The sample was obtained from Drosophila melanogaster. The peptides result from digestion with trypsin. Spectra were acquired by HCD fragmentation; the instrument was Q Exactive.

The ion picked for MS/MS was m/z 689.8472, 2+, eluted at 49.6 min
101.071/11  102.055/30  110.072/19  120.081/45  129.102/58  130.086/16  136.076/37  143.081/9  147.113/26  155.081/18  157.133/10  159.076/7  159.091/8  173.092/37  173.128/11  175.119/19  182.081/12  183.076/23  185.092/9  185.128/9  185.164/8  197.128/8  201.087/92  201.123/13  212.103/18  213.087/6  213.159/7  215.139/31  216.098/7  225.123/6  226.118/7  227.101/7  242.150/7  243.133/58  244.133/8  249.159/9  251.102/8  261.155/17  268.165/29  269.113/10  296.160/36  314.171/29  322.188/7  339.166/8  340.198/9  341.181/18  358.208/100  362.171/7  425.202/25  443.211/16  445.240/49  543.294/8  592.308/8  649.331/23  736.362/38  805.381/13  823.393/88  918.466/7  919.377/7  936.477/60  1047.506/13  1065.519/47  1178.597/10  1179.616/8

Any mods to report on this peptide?
No modifications to list.

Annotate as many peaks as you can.
ion	m/z
y1 +K	147.113
y2 +N	261.155
y3 +P	358.208
y4 +S	445.240
y5 +F	592.308
y6 +G	649.331
y7 +S	736.362
y8 +S	823.393
y9 +L	936.477
y10 +E	1065.519
y11 +I	1178.597
b2 +EA	201.087
b3 +I	314.171
b4 +E	443.211
y1-H2O	129.102
y1-NH3	130.086
y3-H2O	340.198
y3-NH3	341.181
y8-H2O	805.381
y9-H2O	918.466
y10-H2O	1047.506
b2-H2O	183.076
b3-H2O	296.160
b4-H2O	425.202
a1	102.055
a2	173.092
int. AI-CO	157.133
int. LS-CO	173.128
int. SP	185.092
int. AI	185.128
int. LS	201.123
int. PN	212.103
int. IE-CO	215.139
int. IE-H2O	225.123
int. IE	243.133
immonium F	120.081

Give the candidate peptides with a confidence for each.
  EAIELSSGFSPNK | confident, 99%

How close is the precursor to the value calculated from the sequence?
The deviation from the calculated m/z of 689.8461 is +1.6 ppm.

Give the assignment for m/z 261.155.
The peak at m/z 261.155 belongs to y2, i.e. the last 2 residues (NK), charge 1+.

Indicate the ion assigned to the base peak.
The m/z 358.208 peak is y3, meaning the last 3 residues (PNK), charge 1+.

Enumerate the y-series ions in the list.
y1, y2, y3, y4, y5, y6, y7, y8, y9, y10 and y11.